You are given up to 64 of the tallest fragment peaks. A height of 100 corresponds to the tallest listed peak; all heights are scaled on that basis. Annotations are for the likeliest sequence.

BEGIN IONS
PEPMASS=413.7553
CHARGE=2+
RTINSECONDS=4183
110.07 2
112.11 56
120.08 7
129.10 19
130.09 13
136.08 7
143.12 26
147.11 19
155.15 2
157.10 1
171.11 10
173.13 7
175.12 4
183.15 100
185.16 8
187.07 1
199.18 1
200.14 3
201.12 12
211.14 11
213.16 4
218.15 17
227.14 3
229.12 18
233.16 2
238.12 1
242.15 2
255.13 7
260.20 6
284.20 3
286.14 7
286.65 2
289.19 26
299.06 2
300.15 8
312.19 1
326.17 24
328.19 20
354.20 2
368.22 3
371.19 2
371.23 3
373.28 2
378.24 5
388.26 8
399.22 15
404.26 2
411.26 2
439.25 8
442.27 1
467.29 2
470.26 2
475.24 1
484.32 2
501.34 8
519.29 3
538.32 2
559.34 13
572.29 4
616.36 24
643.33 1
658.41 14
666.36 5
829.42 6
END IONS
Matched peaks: 147.11 is y1 +K; 218.15 is y2 +A; 289.19 is y3 +A; 388.26 is y4 +V; 501.34 is y5 +L; 616.36 is y6 +D; 211.14 is b2 +(+26.02)-AL; 326.17 is b3 +D; 439.25 is b4 +L; 538.32 is b5 +V; 129.10 is y1-H2O; 130.09 is y1-NH3; 200.14 is y2-H2O; 201.12 is y2-NH3; 371.23 is y4-NH3; 484.32 is y5-NH3; 183.15 is a2; 411.26 is a4; 143.12 is int(VA-CO); 171.11 is int(VA); 185.16 is int(LV-CO); 213.16 is int(LV); 229.12 is int(LD); 242.15 is int(VAA); 284.20 is int(LVA); 328.19 is int(DLV); 399.22 is int(DLVA)
Leading candidate: (+26.02)-ALDLVAAK
Est. probability: 90%
Not ruled out: none
PTMs: an acetaldehyde adduct on the N-terminus
Calculated monoisotopic mass: 825.4960 Da
Bonds covered: 6 of 7
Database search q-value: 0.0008
Protein match: 26S proteasome non-ATPase regulatory subunit 3 (PSMD3, O43242)
Location: 202-209
Organism: Homo sapiens
Order not shown by the fragments: A1-L2

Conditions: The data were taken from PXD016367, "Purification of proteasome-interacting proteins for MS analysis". The sample originates from Homo sapiens. Protease: trypsin. Instrument: Q Exactive; fragmentation: HCD.